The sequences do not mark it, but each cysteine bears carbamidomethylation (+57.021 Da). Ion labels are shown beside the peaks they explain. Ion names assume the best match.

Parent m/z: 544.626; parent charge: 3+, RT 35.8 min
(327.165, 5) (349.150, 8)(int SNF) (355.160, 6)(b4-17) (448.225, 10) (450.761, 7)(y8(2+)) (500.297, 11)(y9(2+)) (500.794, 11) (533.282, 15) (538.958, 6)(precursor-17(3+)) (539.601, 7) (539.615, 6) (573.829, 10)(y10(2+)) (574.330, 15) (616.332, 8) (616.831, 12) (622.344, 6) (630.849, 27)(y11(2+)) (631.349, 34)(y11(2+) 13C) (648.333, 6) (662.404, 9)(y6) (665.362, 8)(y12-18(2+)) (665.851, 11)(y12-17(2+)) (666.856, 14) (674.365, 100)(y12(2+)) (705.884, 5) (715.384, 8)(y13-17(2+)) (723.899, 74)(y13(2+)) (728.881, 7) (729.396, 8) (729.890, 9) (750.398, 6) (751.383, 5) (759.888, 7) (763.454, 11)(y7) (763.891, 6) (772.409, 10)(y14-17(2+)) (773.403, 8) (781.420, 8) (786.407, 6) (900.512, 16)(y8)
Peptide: ANVSNFVHTISTTIK
Conf.: 99%
Not ruled out: n/a
Mods: none
Molecular formula: C72H118N20O23
Monoisotopic mass: 1630.8679 Da
Share of listed intensity explained: 65%
Measured neutral mass: 1630.856 Da

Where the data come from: Organism(s): Flavobacterium sp. F52. Experimental condition: material: whole cells; medium: minimal A medium with glucose. The proteins had been digested by trypsin. For these measurements the instrument was Orbitrap Fusion.